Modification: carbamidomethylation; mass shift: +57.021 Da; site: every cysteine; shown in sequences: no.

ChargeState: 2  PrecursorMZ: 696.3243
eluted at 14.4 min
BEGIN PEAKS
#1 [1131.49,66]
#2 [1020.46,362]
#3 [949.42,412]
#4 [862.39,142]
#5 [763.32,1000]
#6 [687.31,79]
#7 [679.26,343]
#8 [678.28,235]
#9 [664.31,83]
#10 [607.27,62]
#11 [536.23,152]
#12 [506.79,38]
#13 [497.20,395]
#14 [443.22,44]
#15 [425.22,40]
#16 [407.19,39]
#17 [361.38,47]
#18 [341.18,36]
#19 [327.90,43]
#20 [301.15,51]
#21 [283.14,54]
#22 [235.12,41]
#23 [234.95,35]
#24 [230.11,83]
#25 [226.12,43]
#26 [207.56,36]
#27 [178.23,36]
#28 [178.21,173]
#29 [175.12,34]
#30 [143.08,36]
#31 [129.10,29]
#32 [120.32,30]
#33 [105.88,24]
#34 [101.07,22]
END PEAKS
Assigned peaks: {"y7+": 763.32, "y9+": 949.42, "y10+": 1020.46, "y8+": 862.39, "TQ internal": 230.11, "p-H2O++": 687.31, "y11-NH3+": 1131.49, "ATQ-H2O internal": 283.14, "ATQ internal": 301.15, "b5+": 443.22, "b3-H2O+": 226.12, "b5-H2O+": 425.22, "b2+": 143.08, "y1+": 175.12, "imm Q": 101.07}
Candidate: AATQASVPDDSSSR
P(correct): 0.90
PTMs: none; Formula: C54H90N18O25; Monoisotopic mass: 1390.6325 Da; Explained intensity: 57%; Bond coverage: 6 of 13; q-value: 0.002; Neutral mass: 1390.634 Da; Peptide ends: one end was not made by the enzyme

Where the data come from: Recorded for this sample: run type: standard; material: synthetic tryptic peptide pool. Mass spectrometer: Orbitrap Fusion ETD. Fragmentation method: HCD. Origin: chemical peptide synthesis.